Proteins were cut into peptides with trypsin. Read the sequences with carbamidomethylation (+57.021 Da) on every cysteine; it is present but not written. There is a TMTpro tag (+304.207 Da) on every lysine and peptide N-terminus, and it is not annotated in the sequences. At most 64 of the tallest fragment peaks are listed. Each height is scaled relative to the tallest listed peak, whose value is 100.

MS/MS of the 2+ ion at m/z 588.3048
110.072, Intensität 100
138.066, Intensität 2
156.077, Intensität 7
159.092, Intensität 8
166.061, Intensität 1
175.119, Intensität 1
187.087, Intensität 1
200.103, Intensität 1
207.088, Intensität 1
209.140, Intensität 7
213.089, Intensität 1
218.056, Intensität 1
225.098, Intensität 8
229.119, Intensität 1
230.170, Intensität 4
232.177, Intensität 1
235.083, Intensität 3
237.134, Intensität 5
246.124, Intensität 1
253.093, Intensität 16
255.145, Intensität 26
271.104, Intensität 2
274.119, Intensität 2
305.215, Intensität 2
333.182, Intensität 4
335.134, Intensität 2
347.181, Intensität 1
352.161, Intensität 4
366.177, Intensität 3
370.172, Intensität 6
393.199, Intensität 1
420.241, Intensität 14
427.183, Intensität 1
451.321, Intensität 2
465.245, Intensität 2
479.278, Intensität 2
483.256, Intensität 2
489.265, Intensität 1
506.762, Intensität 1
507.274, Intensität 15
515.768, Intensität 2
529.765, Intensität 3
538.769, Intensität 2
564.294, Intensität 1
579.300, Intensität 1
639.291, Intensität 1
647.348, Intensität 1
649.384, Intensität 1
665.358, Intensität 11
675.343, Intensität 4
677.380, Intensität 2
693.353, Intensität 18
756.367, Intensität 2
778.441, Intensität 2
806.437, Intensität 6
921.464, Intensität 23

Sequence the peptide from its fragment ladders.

Precursor m/z 588.3048, charge 2+, neutral mass 1174.595 Da.

For the y series, read from the C-terminus and start from water plus a proton (19.018):
y2 255.145: +236.127 = maybe H + V; order not shown
y3 370.172: +115.027 = D
y4 483.256: +113.084 = L/I
y6 756.367: +273.111 = maybe C(+57.02) + L/I, or S + W; order not shown
From the end of the y ladder to the whole peptide (MH+): 419.24 = D with the terminal +304.21

Here is the b series, read from the N-terminus and starting from a proton (1.007):
b1 420.241: +419.234 = D with the terminal +304.21
b2 507.274: +87.033 = S
b3 693.353: +186.079 = W
b4 806.437: +113.084 = L/I
b5 921.464: +115.027 = D
Last b ion to MH+ minus water: 236.13 = maybe H + V; order not shown

Together the steps give DSWLD<236.127>, with each open stretch written as its mass. L stands for leucine or isoleucine, which have the same mass.

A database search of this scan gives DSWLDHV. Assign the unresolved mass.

HV accounts for the 236.127 gap (calc. 236.127).
Total: 1174.594 Da calculated, 1174.595 Da from the precursor.

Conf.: near certain
Fragment assignments: immonium H at 110.072, immonium W at 159.092, internal-DH-CO at 225.098, internal-LD at 229.119, y2-H2O at 237.134, internal-SW-CO at 246.124, internal-DH at 253.093, y2 at 255.145, internal-SW at 274.119, whole tag at 305.215, y3-H2O at 352.161, internal-LDH at 366.177, y3 at 370.172, b1 at 420.241, y4-H2O at 465.245, a2 at 479.278, y4 at 483.256, b2-H2O at 489.265, b2 at 507.274, b6++ at 529.765, prec-H2O++ at 579.300, a3 at 665.358, b3-H2O at 675.343, b3 at 693.353, y6 at 756.367, a4 at 778.441, b4 at 806.437, b5 at 921.464